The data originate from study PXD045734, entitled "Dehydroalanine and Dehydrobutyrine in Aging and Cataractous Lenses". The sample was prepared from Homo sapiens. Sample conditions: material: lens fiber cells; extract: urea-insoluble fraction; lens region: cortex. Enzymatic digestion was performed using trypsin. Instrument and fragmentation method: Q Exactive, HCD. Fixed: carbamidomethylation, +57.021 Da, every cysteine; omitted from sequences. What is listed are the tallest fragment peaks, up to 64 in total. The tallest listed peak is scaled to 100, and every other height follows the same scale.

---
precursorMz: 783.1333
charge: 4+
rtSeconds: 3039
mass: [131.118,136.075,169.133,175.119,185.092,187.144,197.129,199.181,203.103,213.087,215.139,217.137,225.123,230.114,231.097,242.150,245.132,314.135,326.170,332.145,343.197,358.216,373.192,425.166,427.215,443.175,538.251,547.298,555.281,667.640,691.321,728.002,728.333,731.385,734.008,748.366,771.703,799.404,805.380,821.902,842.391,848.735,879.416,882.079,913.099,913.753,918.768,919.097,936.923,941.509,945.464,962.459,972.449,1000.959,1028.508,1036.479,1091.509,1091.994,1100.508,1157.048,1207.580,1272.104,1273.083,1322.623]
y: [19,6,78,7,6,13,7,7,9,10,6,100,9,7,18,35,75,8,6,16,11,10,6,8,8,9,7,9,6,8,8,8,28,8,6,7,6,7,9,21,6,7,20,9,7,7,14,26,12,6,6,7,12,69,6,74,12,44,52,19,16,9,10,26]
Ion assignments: 175.119 y1 | 547.298 y4 | 748.366 y11^2 | 821.902 y12^2 | 879.416 y13^2 | 936.923 y14^2 | 972.449 y15^2 | 1000.959 y16^2 | 667.640 y16^3 | 1036.479 y17^2 | 691.321 y17^3 | 1100.508 y18^2 | 734.008 y18^3 | 1157.048 y19^2 | 771.703 y19^3 | 1207.580 y20^2 | 805.380 y20^3 | 1272.104 y21^2 | 1322.623 y22^2 | 882.079 y22^3 | 962.459 y24^3 | 245.132 b2 | 358.216 b3 | 1091.509 y18-18^2 | 1091.994 y18-17^2 | 799.404 b7-18 | 217.137 a2 | 187.144 internal-TI-28 | 197.129 internal-TI-18 | 203.103 internal-TE-28 | 213.087 internal-TE-18 | 215.139 internal-TI | 230.114 internal-QT | 231.097 internal-TE | 242.150 internal-LQ | 314.135 internal-TET-18 | 332.145 internal-TET | 343.197 internal-LQT | 373.192 internal-MLQ | 136.075 imm Y
Proposed peptide: LMLQTETIQAGADDFKERYENEQPFR 99%
Elemental formula: C136H209N37O46S; Monoisotopic mass: 3128.4873 Da; Mass error: +5.4 ppm; Matched intensity: 73%; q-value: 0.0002; Source protein: Phakinin (BFSP2, Q13515); Residues: 174-199; Observed mass: 3128.504 Da; Order not shown by the fragments: L1-M2, K16-E22, Q23-F25